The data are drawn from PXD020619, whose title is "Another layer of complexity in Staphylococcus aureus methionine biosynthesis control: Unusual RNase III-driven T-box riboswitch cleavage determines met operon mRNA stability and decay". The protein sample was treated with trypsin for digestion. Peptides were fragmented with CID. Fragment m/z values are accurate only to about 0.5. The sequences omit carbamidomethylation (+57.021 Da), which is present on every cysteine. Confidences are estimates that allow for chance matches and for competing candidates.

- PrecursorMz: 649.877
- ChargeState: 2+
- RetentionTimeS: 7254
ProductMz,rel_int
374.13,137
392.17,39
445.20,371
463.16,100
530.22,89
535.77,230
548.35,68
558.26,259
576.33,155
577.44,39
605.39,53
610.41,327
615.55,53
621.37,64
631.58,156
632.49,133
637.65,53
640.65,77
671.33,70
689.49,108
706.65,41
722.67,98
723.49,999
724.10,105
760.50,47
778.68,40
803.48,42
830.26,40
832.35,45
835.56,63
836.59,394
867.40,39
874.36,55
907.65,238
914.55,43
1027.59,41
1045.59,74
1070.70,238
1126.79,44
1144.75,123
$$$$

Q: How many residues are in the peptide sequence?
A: 11 residues in total.

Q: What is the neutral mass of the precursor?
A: From (m/z − 1.00728) × 2 we get 1297.739 Da.

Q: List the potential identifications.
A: EVYAILNELVK(+8.01)
Conf.: 0.99

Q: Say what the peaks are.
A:
374.13 → b(3)-H2O
392.17 → b(3)
445.20 → b(4)-H2O
463.16 → b(4)
535.77 → y(9) 2+
548.35 → a(5)
558.26 → b(5)-H2O
576.33 → b(5)
577.44 → b(5) 13C
610.41 → y(5)
671.33 → b(6)-H2O
689.49 → b(6)
723.49 → y(6)
803.48 → b(7)
836.59 → y(7)
907.65 → y(8)
914.55 → b(8)-H2O
1027.59 → b(9)-H2O
1045.59 → b(9)
1070.70 → y(9)
1126.79 → b(10)-H2O
1144.75 → b(10)

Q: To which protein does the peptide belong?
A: Polyribonucleotide nucleotidyltransferase (pnp, A6QGH3), residues 296 to 306.